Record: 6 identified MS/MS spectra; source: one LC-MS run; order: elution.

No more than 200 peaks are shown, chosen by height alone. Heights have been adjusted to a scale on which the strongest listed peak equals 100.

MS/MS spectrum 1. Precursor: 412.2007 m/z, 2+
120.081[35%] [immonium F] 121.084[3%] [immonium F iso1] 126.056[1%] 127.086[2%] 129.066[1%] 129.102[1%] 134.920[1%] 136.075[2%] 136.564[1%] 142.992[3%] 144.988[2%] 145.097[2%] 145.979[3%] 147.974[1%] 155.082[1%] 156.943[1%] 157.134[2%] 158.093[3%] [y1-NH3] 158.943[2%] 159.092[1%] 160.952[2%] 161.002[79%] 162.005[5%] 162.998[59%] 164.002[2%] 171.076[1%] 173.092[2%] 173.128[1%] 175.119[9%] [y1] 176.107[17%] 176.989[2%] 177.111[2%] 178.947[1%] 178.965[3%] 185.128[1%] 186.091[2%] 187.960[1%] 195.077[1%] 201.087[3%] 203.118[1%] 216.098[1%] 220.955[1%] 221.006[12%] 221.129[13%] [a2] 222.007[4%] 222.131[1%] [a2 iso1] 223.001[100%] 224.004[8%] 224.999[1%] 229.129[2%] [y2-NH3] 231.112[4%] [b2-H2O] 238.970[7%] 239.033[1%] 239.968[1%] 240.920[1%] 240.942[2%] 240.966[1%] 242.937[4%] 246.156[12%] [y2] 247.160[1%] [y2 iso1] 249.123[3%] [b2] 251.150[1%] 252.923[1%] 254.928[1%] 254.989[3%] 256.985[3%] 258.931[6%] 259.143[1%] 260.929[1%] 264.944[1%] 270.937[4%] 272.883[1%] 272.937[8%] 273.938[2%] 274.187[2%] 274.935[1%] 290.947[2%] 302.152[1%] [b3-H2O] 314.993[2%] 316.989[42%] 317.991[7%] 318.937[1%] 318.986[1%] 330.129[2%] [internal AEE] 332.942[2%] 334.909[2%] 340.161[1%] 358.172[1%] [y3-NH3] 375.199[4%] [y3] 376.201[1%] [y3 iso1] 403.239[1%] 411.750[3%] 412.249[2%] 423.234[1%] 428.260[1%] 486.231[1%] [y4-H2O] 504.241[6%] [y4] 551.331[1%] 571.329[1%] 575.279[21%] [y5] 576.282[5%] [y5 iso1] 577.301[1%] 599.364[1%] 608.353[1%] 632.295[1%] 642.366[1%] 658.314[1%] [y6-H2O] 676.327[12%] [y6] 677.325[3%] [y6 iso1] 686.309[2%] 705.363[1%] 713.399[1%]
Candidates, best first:
- FTAEEAR, 99%
Precursor error: -0.4 ppm
Protein's organism: Salpingoeca rosetta

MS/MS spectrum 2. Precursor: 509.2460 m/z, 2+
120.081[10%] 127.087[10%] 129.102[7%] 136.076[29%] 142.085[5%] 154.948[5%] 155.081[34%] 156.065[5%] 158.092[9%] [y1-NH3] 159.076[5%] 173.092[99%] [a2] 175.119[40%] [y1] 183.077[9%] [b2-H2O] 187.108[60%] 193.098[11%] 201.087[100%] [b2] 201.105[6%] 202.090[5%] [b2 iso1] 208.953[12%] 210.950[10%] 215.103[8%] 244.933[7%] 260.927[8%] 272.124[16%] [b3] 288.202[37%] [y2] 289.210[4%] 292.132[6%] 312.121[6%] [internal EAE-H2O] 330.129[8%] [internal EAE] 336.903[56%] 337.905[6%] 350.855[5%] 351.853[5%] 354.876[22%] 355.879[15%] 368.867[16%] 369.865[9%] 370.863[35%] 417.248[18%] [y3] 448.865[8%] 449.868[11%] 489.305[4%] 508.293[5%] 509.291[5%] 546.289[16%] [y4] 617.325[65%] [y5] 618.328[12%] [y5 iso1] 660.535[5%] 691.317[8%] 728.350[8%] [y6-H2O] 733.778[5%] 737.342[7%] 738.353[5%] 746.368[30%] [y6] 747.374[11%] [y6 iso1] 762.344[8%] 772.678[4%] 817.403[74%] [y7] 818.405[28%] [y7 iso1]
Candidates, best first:
- AEAEAEELR, 99%
Precursor error: -0.0 ppm
Protein's organism: Salpingoeca rosetta

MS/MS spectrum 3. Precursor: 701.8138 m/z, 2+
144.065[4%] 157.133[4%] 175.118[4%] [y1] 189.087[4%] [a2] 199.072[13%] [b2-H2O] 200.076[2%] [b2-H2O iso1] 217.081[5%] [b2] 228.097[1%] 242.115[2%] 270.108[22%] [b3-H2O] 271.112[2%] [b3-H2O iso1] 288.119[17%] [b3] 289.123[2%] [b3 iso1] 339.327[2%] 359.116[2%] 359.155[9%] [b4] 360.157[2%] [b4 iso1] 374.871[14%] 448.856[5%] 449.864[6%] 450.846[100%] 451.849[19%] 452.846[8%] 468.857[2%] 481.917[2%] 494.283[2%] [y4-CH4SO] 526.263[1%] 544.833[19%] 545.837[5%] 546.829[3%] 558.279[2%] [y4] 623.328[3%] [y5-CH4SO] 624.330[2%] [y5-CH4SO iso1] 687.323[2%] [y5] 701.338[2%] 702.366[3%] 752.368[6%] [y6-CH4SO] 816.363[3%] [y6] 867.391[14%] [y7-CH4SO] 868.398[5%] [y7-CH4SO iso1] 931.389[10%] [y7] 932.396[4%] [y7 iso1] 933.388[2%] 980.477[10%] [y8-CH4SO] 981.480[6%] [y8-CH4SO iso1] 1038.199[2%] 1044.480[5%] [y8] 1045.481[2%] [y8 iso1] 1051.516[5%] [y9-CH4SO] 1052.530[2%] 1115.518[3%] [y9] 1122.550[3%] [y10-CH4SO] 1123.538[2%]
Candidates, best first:
- DTAAIDEEM[Oxidation]HVR, 99%
Precursor error: -4.6 ppm
Protein's organism: Salpingoeca rosetta

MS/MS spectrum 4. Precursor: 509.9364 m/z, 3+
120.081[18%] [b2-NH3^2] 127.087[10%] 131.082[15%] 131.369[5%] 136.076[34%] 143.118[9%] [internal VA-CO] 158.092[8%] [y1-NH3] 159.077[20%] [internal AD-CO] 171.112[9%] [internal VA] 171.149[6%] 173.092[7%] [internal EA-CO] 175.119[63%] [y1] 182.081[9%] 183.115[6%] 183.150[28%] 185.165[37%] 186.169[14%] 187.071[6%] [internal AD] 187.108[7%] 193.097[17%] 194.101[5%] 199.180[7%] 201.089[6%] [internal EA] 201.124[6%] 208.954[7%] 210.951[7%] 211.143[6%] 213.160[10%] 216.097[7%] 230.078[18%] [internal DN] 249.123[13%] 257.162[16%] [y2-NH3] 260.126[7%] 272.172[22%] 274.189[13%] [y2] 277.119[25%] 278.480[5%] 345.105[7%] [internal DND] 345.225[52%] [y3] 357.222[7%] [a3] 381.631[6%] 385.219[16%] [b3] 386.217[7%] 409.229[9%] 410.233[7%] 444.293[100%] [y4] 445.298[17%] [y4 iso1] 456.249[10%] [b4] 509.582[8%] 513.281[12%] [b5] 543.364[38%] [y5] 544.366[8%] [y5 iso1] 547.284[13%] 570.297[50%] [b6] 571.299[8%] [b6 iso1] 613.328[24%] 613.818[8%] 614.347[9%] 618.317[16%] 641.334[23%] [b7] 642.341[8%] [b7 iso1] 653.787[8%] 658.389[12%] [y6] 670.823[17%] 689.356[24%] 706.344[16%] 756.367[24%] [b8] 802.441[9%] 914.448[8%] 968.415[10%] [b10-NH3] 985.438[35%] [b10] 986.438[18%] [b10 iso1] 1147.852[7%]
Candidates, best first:
- RVEAGGADNDVVAVR, 99%
Precursor error: +4.7 ppm
Protein's organism: Salpingoeca rosetta

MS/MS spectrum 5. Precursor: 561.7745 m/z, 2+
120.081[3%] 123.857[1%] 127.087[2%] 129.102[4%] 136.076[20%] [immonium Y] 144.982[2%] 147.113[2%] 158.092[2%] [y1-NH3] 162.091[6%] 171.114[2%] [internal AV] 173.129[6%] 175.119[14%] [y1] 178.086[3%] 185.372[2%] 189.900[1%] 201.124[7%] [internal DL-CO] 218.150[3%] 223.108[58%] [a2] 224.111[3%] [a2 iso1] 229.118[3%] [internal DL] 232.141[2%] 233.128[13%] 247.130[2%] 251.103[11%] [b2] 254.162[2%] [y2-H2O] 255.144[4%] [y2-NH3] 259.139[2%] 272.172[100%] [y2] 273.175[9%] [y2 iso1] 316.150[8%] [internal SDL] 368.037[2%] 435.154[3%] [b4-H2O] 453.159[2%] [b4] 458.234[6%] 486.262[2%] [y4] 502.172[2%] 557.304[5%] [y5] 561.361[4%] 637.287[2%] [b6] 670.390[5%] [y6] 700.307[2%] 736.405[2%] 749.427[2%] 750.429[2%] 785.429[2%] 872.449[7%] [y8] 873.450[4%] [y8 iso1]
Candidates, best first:
- SYSDLAVDPR, 99%
Precursor error: -0.8 ppm
Protein's organism: Salpingoeca rosetta

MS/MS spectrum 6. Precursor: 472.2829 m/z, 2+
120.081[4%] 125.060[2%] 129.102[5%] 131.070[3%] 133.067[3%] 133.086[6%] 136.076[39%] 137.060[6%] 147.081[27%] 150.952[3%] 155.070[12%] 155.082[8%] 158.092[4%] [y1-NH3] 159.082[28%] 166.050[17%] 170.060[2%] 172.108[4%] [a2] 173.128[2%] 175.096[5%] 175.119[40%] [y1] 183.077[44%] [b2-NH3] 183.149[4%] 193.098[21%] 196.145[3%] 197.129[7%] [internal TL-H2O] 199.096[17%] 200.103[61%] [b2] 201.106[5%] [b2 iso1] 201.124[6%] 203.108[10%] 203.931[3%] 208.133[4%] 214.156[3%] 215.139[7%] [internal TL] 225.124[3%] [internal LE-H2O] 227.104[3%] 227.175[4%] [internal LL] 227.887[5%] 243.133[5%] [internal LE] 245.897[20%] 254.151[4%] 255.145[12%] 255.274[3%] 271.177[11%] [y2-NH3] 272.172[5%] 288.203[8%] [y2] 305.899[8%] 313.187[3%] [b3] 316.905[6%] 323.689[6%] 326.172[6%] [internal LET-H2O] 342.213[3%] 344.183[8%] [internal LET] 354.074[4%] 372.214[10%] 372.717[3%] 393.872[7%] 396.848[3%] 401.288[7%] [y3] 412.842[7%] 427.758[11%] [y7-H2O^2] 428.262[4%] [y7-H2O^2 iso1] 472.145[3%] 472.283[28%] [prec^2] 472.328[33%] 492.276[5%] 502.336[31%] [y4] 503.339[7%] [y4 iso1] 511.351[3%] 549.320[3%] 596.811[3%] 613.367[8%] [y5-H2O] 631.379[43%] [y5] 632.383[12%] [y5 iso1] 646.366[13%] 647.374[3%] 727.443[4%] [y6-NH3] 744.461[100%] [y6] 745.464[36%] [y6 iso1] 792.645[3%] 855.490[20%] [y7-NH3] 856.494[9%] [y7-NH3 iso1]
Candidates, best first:
- AQLETLLR, 99%
Precursor error: +1.5 ppm
Protein's organism: Salpingoeca rosetta

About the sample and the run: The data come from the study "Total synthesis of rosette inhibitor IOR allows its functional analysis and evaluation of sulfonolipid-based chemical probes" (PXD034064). Proteins were cut into peptides with trypsin.